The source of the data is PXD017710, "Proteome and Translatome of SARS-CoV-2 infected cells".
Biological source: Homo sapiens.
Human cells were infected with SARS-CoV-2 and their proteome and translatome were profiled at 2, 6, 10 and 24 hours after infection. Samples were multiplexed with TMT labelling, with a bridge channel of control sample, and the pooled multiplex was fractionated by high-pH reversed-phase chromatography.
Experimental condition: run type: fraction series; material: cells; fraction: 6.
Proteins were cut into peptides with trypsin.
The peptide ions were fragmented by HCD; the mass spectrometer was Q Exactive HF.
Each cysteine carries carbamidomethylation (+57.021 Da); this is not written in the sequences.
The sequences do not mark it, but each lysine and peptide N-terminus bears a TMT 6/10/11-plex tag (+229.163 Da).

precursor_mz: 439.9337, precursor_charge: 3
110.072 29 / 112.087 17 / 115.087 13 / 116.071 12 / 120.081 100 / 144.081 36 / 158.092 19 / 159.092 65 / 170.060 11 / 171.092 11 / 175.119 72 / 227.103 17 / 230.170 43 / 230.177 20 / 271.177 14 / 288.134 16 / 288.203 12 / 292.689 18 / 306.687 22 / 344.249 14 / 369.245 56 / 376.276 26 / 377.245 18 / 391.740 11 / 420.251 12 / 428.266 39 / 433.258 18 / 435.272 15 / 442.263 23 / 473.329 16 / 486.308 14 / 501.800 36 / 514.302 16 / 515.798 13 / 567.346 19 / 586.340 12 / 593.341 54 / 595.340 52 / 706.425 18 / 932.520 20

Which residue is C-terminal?
Arginine (R).

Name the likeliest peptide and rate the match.
RPEIGTFLR
ID confidence: confident, 99%

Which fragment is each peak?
[(112.087, "immonium R-NH3"), (120.081, "immonium F"), (158.092, "y1-NH3"), (175.119, "y1"), (227.103, "internal-PE"), (230.170, "whole tag"), (271.177, "y2-NH3"), (288.203, "y2"), (306.687, "b3^2+"), (391.740, "b5^2+"), (433.258, "b6-H2O^2+"), (435.272, "y3"), (442.263, "b6^2+"), (515.798, "b7^2+"), (593.341, "y5"), (595.340, "b3-NH3"), (706.425, "y6"), (932.520, "y8")]

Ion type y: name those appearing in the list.
y1, y2, y3, y5, y6 and y8.

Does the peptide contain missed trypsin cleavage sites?
No missed sites.

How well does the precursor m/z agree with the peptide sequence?
Calculated m/z: 439.9329; error: +1.9 ppm.